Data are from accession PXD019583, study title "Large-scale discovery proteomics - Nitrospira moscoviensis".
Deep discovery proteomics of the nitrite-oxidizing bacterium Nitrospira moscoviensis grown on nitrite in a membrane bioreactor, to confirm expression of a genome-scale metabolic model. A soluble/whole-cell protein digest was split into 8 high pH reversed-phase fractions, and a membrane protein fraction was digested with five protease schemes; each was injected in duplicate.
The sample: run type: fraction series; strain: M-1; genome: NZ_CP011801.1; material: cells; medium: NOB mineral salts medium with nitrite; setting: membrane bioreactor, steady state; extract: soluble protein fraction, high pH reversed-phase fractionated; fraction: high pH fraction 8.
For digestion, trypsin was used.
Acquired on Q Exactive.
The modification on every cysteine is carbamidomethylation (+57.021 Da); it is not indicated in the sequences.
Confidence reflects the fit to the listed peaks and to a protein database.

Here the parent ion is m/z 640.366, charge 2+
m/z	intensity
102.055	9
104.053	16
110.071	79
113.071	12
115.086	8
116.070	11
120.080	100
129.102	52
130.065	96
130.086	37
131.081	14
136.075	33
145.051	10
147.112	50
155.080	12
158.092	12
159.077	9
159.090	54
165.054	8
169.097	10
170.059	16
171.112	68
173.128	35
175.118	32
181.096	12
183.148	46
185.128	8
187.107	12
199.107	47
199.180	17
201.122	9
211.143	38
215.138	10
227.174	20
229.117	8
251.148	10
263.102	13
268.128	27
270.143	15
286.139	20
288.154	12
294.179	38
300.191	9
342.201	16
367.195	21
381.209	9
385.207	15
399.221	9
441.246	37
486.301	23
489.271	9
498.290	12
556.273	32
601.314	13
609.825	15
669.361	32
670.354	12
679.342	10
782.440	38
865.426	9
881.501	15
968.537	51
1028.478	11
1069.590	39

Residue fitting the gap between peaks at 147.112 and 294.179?
A residue mass of 147.068, that of phenylalanine (F), matches the observed gap of 147.067.

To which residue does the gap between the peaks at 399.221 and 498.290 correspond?
For a gap of 99.069, the match is valine (V), with residue mass 99.068.

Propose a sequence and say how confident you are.
LPTSVLLDFFK, 99%

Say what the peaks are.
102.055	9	none
104.053	16	none
110.071	79	none
113.071	12	none
115.086	8	none
116.070	11	none
120.080	100	imm F
129.102	52	y1-H2O
130.065	96	none
130.086	37	y1-NH3
131.081	14	none
136.075	33	none
145.051	10	none
147.112	50	y1
155.080	12	none
158.092	12	none
159.077	9	none
159.090	54	none
165.054	8	none
169.097	10	none
170.059	16	none
171.112	68	none
173.128	35	none
175.118	32	none
181.096	12	none
183.148	46	a2
185.128	8	none
187.107	12	none
199.107	47	none
199.180	17	none
201.122	9	none
211.143	38	b2
215.138	10	none
227.174	20	none
229.117	8	none
251.148	10	none
263.102	13	none
268.128	27	int PTS-H2O
270.143	15	int TSV-H2O
286.139	20	int PTS
288.154	12	int TSV
294.179	38	y2
300.191	9	int SVL
342.201	16	int LLD
367.195	21	none
381.209	9	b4-H2O
385.207	15	int PTSV
399.221	9	b4
441.246	37	y3
486.301	23	none
489.271	9	int LLDF
498.290	12	b5
556.273	32	y4
601.314	13	none
609.825	15	none
669.361	32	y5
670.354	12	none
679.342	10	none
782.440	38	y6
865.426	9	none
881.501	15	y7
968.537	51	y8
1028.478	11	none
1069.590	39	y9

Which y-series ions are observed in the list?
y1, y2, y3, y4, y5, y6, y7, y8 and y9.

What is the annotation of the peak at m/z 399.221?
Ion: b4. m/z: 399.221. Corresponds to the first 4 residues (LPTS), charge 1+.

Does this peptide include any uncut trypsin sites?
There are none.

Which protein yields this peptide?
Putative General secretion pathway protein D (NITMOv2_3369, A0A0K2GFN2), residues 397 to 407.